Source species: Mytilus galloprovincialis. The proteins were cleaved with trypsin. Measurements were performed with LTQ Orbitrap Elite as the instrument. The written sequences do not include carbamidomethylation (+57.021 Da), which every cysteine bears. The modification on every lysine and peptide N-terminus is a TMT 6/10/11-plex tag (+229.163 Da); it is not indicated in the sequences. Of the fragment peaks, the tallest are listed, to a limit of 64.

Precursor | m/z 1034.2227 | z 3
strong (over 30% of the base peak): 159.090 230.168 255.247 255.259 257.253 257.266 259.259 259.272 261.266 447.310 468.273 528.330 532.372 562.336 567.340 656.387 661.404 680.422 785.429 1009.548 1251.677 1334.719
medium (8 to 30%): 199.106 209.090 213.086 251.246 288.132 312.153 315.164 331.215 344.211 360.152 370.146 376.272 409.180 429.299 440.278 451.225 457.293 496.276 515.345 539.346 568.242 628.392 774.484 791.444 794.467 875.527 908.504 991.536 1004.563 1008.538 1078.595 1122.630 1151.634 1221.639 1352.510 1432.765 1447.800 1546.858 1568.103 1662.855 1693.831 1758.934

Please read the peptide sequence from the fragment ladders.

The neutral mass of the precursor (m/z 1034.2227, 3+) is 3099.646 Da.

y ions read from the C-terminal end; the starting point is water plus a proton (19.018):
y1 376.272: +357.254 = K(+229.16)
y2 447.310: +71.038 = A
y3 562.336: +115.026 = D
y4 661.404: +99.068 = V
y5 774.484: +113.080 = L/I
y6 875.527: +101.043 = T
y7 1004.563: +129.036 = E
y8 1151.634: +147.071 = F
Subtract the last y ion from the whole peptide (MH+): 1949.02 = a stretch that the mass alone does not identify

The b-ion series, read from the N-terminus, with a start of 1.007 (one proton):
b1 331.215: +330.208 = T with the terminal +229.16
b2 468.273: +137.058 = H
b3 567.340: +99.067 = V
b4 680.422: +113.082 = L/I
b5 794.467: +114.045 = N
b6 908.504: +114.037 = N
b7 1009.548: +101.044 = T
b8 1122.630: +113.082 = L/I
b9 1251.677: +129.047 = E

b 1251.677 plus y 1151.634 differs from the neutral mass plus two protons by 698.35 = a stretch that the mass alone does not identify

From these steps alone: THVLNNTLE[gap 698.35]FETLVDAK. L = Leu or Ile.

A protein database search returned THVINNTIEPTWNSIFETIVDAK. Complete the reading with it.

Gap 698.35 -> PTWNSI (698.339)
Its calculated mass is 3099.665 Da, and the precursor gives 3099.646.

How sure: almost certain
Fragment ions: 159.090 W immonium, 230.168 tag ion, 315.164 NSI internal, 331.215 b(1), 376.272 y(1), 429.299 y(2)-18, 440.278 a(2), 447.310 y(2), 468.273 b(2), 496.276 b(7)-18^2+, 539.346 a(3), 562.336 y(3), 567.340 b(3), 661.404 y(4), 680.422 b(4), 774.484 y(5), 794.467 b(5), 875.527 y(6), 908.504 b(6), 991.536 b(7)-18, 1004.563 y(7), 1009.548 b(7), 1122.630 b(8), 1151.634 y(8), 1251.677 b(9), 1334.719 y(10)-17, 1432.765 b(11)-17, 1447.800 y(11)-18